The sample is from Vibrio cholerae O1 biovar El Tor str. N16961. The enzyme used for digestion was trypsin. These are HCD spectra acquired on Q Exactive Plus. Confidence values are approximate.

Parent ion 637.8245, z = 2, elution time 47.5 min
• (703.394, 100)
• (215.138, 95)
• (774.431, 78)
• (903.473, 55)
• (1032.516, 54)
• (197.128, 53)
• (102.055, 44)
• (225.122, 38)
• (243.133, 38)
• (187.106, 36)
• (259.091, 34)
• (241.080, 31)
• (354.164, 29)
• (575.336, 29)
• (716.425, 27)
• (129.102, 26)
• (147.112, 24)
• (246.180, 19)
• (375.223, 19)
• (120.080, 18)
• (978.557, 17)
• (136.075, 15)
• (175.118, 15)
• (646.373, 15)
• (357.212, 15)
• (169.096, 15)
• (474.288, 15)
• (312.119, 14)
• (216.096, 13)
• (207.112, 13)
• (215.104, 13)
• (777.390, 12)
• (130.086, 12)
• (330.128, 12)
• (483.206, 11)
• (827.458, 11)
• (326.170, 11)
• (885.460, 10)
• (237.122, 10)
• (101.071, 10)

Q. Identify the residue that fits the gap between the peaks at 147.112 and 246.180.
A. Gap 99.068: valine (V), residue mass 99.068.

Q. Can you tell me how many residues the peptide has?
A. The peptide has 12 residues.

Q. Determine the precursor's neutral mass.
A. By the relation M = (m/z − 1.00728) × 2, M is 1273.634 Da.

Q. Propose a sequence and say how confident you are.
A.
#1 ELEEAGATVEVK 0.99

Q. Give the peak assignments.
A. a1 (102.055), y1-H2O (129.102), y1-NH3 (130.086), y1 (147.112), a2 (215.138), b2-H2O (225.122), int EE-H2O (241.080), b2 (243.133), y2 (246.180), int EE (259.091), int EEA-H2O (312.119), int EEA (330.128), b3-H2O (354.164), y3-H2O (357.212), y3 (375.223), y4 (474.288), b4-H2O (483.206), y5 (575.336), y6 (646.373), y7 (703.394), y8 (774.431), y9-H2O (885.460), y9 (903.473), y10 (1032.516)

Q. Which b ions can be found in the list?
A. b2.

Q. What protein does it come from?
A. Large ribosomal subunit protein bL12 (rplL, Q9KV31), residues 110 to 121.

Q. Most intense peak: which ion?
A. At m/z 703.394 the ion is y7, which denotes the last 7 residues (GATVEVK), charge 1+.

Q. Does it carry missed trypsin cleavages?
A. No.